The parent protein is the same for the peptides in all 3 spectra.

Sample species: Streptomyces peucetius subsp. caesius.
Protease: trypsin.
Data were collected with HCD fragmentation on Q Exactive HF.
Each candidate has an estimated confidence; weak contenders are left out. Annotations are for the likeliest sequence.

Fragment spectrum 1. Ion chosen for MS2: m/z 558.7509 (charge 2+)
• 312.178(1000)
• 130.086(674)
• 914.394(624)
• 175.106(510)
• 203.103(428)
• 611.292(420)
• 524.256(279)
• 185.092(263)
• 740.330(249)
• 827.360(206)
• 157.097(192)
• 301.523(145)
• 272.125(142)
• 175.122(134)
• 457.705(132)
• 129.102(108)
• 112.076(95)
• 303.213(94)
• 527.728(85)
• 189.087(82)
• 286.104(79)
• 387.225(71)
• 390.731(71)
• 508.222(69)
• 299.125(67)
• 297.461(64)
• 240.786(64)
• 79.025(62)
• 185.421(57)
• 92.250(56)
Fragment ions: {"y1": 175.122, "y2": 312.178, "y4": 524.256, "y5": 611.292, "y6": 740.330, "y7": 827.360, "y8": 914.394, "y8 2+": 457.705, "y9 2+": 508.222, "b2": 203.103, "b2-H2O": 185.092, "b3-H2O": 272.125, "a2": 175.106, "int TS": 189.087}
Best match: TTSSESPDHR - almost certain, 99%

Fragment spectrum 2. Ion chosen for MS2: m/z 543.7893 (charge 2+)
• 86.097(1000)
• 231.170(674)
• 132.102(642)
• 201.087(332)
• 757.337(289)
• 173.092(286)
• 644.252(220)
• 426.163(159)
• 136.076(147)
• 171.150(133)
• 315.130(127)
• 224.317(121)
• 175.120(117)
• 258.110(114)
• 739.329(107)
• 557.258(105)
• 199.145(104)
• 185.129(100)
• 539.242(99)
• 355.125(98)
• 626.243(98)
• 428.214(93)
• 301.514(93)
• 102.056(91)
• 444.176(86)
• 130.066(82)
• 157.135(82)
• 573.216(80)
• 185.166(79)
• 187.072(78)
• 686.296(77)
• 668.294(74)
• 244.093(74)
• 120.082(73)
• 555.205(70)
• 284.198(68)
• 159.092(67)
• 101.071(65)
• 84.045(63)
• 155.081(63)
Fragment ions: {"y1": 132.102, "y2": 231.170, "b2": 201.087, "b5": 444.176, "b6": 573.216, "b7": 644.252, "b8": 757.337, "b5-H2O": 426.163, "b6-H2O": 555.205, "b7-H2O": 626.243, "b8-H2O": 739.329, "a2": 173.092, "int AL-CO": 157.135, "int VV-CO": 171.150, "int AL": 185.129, "int EG": 187.072, "int VV": 199.145, "int EGG": 244.093, "int GEA": 258.110, "int ALV": 284.198, "int GGEA": 315.130, "E-H2O immonium": 84.045, "L/I immonium": 86.097, "E immonium": 102.056}
Best match: AEEGGEALVVL - almost certain, 99%

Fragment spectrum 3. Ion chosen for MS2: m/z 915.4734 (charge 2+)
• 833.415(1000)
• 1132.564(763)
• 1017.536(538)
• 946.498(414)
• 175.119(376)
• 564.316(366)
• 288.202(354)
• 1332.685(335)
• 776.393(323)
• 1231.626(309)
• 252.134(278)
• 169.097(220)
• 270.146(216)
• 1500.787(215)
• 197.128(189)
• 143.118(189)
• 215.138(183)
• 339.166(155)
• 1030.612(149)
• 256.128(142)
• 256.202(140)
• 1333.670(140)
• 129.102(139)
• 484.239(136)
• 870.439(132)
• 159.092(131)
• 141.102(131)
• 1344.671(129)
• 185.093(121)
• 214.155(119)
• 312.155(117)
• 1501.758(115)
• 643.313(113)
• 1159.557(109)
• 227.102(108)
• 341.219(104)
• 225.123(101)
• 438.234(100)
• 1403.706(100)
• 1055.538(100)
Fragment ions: {"y1": 175.119, "y2": 288.202, "y4": 564.316, "y6": 776.393, "y7": 833.415, "y8": 946.498, "y9": 1017.536, "y10": 1132.564, "y11": 1231.626, "y12": 1332.685, "y13": 1403.706, "y14": 1500.787, "b2-H2O": 225.123, "b3-H2O": 312.155, "a2": 215.138, "int PA-CO": 141.102, "int PA": 169.097, "int SP": 185.093, "int PAT-H2O": 252.134, "int SPA": 256.128, "int PAT": 270.146, "int PATVD": 484.239}
Best match: ELSPATVDALGPDFEIR - almost certain, 99%

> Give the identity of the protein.
D-3-phosphoglycerate dehydrogenase (serA, A0ABY6IC59).

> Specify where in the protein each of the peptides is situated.
ELSPATVDALGPDFEIR (12-28), TTSSESPDHR (401-410), AEEGGEALVVL (490-500).

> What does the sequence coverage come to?
They cover 38 of 530 residues (7%).